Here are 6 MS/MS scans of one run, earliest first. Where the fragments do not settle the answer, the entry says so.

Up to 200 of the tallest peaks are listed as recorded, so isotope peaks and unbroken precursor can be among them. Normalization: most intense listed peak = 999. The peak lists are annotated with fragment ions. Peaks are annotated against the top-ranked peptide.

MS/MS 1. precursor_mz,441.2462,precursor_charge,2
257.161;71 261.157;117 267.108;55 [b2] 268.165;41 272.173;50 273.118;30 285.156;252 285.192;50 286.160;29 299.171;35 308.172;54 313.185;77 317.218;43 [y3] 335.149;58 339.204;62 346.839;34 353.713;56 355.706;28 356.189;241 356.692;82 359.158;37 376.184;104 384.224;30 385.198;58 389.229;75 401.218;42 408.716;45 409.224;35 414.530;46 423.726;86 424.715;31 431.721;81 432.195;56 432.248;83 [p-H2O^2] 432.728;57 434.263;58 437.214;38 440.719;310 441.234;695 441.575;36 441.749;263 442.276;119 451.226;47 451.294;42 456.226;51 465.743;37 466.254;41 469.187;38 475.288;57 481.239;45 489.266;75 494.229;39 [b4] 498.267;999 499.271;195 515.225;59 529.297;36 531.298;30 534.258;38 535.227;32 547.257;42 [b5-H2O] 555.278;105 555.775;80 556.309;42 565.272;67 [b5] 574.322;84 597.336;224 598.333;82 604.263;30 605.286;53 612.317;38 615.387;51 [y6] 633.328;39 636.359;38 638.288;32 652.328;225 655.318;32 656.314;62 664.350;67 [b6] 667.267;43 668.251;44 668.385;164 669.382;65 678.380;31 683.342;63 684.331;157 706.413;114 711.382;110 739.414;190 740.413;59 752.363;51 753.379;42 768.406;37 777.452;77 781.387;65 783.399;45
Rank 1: EHLNAVAK 0.85
Calculated mass: 880.4767 Da
Explained intensity: 5%
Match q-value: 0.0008

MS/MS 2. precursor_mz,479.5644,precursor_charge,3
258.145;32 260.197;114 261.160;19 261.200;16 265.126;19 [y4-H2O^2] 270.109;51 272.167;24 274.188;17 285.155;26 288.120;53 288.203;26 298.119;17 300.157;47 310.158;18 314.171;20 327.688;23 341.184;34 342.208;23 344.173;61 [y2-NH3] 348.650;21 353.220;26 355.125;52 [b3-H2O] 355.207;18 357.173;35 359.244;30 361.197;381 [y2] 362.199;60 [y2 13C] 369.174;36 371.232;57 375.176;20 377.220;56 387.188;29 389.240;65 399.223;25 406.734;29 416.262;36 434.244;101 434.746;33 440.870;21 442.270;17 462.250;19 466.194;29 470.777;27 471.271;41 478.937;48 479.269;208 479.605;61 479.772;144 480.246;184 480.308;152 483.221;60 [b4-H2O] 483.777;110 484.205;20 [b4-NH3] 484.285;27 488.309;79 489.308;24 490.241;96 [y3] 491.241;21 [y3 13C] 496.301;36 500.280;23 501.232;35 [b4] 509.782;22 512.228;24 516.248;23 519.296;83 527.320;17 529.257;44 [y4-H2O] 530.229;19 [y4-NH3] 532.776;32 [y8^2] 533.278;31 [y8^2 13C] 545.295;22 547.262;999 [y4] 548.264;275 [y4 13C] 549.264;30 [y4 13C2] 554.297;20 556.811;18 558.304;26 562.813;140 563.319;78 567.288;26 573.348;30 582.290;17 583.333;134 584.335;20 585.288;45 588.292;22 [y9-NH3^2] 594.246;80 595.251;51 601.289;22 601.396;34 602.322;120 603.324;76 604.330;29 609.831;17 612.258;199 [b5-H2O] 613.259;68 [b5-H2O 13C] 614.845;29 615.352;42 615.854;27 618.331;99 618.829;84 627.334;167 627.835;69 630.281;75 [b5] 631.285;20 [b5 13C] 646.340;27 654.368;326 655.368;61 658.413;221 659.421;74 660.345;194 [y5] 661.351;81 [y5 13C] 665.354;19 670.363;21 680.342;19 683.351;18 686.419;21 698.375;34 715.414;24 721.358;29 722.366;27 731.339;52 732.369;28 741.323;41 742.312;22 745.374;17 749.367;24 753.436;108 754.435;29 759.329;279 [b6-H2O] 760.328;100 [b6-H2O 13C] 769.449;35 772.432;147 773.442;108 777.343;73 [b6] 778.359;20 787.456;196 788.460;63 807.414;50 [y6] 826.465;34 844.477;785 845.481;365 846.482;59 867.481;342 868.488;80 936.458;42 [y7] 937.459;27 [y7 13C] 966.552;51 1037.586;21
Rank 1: EDQKEFLGEWR 0.99
Calculated mass: 1435.6732 Da
Explained intensity: 31%
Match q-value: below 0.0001
Source protein: Chaperone protein HtpG (htpG, Q1CZI7)
Location: 187-197
Probable second peptide in the scan: IGEGLVELK, charge 2, m/z 479.28; its peaks: y2 260.197, b3 300.157, y3 389.240, y4 488.309, y5 601.396, y6 658.413, b7 698.375, y7 787.456, y8 844.477

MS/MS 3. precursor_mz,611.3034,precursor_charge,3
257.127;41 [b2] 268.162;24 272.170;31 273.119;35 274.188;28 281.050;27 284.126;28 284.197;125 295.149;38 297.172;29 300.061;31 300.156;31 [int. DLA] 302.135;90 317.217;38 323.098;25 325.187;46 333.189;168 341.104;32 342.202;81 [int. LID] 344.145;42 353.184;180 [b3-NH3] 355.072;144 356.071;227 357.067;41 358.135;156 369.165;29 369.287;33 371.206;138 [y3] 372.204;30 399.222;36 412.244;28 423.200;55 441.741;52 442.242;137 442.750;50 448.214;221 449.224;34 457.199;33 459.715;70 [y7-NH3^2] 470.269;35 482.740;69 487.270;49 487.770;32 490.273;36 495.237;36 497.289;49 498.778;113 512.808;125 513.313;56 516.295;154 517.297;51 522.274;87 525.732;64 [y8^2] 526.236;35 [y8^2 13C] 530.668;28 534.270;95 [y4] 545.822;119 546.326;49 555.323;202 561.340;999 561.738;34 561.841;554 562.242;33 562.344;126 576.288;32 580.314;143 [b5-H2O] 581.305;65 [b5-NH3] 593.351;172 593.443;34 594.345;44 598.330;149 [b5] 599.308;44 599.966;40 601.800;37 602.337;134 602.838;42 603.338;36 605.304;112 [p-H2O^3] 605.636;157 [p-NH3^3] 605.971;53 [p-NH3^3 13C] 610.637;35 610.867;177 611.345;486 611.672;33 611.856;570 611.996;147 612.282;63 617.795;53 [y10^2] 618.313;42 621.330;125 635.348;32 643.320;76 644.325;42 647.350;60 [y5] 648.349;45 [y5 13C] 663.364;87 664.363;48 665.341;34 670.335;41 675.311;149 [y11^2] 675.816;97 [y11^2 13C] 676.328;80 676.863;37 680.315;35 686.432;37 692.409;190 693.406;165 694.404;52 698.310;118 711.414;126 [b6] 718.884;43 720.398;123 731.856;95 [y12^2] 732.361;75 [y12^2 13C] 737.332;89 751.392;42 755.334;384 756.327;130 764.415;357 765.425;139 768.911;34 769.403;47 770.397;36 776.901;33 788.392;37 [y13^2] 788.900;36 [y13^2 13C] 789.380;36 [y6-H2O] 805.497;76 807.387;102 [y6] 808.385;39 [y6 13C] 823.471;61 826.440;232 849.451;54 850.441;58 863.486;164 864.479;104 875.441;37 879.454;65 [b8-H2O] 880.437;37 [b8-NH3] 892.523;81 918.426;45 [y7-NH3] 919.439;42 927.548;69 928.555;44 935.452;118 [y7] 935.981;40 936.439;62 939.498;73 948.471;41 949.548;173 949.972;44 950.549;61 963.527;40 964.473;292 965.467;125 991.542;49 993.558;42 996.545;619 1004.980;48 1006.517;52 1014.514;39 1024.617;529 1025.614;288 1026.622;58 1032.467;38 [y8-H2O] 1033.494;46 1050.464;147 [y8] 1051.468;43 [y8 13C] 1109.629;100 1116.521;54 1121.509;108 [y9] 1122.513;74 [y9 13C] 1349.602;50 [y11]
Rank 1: QQLIDLADQC[+57.0215]LYHSK 0.99
Calculated mass: 1830.8934 Da
Explained intensity: 18%
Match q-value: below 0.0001
Probable second peptide in the scan: GSGAGSLVAYALR, charge 2, m/z 611.34; its peaks: b4 273.119, y6 692.409, y7 805.497, y8 892.523, y9 949.548

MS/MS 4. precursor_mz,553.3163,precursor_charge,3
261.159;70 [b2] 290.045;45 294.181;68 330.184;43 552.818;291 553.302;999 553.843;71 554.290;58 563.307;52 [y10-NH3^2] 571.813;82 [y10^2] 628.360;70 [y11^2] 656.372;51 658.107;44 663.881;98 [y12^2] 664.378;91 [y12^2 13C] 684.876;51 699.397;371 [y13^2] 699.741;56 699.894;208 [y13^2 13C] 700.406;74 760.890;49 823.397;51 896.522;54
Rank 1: FLAALQSLDSALRPR 0.90
Calculated mass: 1656.9311 Da
Explained intensity: 34%
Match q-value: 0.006
Source protein: Zinc-finger domain-containing protein (BHS09_07470, A0AAE6KR38)
Location: 137-151

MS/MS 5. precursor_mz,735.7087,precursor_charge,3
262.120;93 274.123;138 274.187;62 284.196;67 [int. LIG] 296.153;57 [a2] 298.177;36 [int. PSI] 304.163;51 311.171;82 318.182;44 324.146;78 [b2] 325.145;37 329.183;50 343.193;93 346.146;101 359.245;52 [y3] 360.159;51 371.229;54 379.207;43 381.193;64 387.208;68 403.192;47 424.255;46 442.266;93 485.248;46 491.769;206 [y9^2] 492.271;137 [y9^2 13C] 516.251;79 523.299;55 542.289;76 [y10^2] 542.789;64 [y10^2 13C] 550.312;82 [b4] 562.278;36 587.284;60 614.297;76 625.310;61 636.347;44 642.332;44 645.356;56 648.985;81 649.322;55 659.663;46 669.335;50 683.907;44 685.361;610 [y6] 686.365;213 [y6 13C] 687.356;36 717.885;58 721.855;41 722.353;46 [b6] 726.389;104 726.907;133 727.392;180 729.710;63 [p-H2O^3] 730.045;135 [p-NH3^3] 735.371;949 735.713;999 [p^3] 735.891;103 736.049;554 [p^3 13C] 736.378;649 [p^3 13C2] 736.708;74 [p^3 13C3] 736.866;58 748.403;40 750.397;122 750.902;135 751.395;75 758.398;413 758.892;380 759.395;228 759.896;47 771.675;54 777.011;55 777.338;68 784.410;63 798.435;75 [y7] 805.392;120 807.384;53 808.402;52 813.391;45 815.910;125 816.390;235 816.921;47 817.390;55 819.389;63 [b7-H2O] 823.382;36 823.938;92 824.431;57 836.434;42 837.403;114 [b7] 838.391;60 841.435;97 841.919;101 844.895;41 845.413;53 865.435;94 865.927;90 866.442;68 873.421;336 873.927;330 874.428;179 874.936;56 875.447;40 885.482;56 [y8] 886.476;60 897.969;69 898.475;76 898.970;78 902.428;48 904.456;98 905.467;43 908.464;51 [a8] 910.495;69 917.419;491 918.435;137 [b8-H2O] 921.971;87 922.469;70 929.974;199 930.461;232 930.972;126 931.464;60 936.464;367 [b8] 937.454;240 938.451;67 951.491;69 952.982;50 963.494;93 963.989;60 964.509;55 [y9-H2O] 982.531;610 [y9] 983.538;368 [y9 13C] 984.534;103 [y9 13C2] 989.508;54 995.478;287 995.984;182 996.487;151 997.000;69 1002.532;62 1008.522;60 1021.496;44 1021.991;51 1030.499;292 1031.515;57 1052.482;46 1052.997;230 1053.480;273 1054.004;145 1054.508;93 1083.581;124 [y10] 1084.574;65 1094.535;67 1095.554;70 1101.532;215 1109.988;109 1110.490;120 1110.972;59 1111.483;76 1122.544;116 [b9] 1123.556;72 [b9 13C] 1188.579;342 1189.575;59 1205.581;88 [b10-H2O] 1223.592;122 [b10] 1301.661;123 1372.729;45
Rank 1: HWLIGDDVWTPSIPNDALR 0.99
Calculated mass: 2204.1015 Da
Explained intensity: 33%
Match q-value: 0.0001

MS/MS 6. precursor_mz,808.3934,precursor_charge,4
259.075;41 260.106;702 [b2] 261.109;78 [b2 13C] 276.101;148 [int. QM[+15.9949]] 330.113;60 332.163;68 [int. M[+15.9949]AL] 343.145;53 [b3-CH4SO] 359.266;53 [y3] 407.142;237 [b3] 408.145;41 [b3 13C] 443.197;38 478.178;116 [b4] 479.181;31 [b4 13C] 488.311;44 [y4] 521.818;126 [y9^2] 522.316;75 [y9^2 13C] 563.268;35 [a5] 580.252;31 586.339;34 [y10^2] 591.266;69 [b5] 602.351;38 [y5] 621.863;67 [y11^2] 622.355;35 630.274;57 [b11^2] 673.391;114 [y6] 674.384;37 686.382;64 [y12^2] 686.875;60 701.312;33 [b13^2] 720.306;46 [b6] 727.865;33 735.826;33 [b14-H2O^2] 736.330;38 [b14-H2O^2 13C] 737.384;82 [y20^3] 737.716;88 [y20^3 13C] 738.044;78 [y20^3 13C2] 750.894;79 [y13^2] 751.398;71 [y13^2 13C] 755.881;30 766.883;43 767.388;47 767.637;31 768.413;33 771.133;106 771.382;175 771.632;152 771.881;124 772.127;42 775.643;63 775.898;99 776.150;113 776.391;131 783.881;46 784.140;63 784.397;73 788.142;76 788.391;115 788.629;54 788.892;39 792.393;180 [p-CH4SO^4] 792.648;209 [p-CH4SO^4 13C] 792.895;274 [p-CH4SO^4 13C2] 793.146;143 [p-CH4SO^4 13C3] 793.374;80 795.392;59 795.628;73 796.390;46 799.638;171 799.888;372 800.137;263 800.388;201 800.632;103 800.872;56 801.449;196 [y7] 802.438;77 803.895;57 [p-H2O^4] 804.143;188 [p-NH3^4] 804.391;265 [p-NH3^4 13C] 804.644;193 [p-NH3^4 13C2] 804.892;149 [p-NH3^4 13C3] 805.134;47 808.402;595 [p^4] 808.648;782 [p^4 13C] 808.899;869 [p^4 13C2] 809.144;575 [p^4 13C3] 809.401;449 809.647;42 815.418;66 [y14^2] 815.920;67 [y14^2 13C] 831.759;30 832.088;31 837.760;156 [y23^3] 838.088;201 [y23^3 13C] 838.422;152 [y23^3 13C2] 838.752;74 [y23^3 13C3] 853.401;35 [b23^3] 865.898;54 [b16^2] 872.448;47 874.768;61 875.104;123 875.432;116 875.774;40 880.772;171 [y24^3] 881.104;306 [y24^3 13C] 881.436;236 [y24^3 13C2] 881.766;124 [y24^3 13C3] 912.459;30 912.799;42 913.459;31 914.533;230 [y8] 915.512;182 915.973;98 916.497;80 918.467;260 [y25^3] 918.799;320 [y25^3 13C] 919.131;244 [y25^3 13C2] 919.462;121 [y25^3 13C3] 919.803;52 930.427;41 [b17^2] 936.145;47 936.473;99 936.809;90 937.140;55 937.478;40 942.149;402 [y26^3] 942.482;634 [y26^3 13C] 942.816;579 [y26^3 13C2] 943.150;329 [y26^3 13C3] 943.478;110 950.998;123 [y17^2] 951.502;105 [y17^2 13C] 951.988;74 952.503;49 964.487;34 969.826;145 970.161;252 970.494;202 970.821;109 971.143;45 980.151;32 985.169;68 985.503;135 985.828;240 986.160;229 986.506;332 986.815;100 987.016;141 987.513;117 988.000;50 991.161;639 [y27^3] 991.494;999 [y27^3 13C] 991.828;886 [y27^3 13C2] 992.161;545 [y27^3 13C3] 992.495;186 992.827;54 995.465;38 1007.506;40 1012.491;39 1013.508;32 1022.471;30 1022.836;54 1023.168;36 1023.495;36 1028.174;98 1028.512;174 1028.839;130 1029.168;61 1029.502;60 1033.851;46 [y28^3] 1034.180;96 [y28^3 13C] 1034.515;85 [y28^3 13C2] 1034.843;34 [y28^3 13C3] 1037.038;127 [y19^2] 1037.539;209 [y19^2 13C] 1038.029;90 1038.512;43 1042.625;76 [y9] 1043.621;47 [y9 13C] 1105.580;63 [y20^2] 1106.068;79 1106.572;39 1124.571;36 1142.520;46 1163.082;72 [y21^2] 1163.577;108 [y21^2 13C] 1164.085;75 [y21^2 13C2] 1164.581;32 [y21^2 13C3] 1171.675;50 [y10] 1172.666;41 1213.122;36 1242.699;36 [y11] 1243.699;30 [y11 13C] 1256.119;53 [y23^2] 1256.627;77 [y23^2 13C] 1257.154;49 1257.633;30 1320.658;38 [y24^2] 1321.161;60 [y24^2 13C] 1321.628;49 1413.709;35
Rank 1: MQM[+15.9949]ALESVDHTAASIEEEAEKIQANELVK 0.50; or M[+15.9949]QMALESVDHTAASIEEEAEKIQANELVK 0.45
The site of the modification is ambiguous.

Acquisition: Origin (species): Myxococcus xanthus. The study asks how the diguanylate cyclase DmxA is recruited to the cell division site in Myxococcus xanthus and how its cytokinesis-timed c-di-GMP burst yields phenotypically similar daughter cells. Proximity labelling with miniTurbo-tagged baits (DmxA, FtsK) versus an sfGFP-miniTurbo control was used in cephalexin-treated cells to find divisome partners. Experimental condition: material: cells; treatment: biotin 100 µM and cephalexin 35 µg/ml; time: 4 h; medium: 1% CTT liquid medium; extract: streptavidin enrichment of biotinylated proteins, on-bead tryptic digest. The digesting enzyme was trypsin. Peptides were fragmented with HCD and the spectra were recorded on Orbitrap Exploris 480.